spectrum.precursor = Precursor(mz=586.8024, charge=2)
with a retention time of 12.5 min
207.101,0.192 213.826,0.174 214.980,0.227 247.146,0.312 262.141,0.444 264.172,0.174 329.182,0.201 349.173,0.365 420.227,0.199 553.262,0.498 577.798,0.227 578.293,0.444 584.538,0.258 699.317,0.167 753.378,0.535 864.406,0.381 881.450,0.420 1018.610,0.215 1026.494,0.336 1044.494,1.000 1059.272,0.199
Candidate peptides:
* KYQK[Lactyl]GFSDK	75%
Peak labels: y2 (262.141), y3 (349.173), y5 (553.262), y6 (753.378), y7 (881.450), y8 (1044.494), b3 (420.227), b8 (1026.494), y7-NH3 (864.406), a2 (264.172), precursor-H2O^2+ (577.798), precursor-NH3^2+ (578.293), int. QK[Lactyl] (329.182)

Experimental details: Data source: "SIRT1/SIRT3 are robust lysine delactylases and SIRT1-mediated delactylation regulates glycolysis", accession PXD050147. Species: Homo sapiens. Enzyme: trypsin. Instrument: Q Exactive HF; fragmentation: HCD.